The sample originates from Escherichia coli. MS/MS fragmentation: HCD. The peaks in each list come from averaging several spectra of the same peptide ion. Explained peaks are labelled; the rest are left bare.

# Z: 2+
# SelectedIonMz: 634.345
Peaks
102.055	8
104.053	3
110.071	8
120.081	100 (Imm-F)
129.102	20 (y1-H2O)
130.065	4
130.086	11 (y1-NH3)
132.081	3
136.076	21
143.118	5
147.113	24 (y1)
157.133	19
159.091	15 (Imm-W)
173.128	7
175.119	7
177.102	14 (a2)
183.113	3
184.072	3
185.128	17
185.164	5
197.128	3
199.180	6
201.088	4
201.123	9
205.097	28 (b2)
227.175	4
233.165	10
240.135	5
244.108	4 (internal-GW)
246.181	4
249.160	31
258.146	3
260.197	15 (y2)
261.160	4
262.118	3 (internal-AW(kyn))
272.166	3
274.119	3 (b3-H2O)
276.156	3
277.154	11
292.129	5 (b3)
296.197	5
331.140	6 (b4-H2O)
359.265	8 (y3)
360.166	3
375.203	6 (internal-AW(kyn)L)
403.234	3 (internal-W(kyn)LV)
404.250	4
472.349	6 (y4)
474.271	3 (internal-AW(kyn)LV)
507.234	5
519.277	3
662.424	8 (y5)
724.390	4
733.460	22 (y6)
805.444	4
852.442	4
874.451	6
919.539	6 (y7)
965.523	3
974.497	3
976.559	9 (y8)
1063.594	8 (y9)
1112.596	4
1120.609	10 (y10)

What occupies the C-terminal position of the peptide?
Lysine [K].

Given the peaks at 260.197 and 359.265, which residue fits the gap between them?
For a gap of 99.068, the match is valine (V), with residue mass 99.068.

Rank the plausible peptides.
FGSGWAW(kyn)LVLK
Confidence: very high

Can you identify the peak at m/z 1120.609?
The annotation at m/z 1120.609 is y10, which stands for the last 10 residues (GSGWAWLVLK), charge 1+.

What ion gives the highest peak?
The annotation at m/z 120.081 is Imm-F, which stands for the immonium ion of phenylalanine.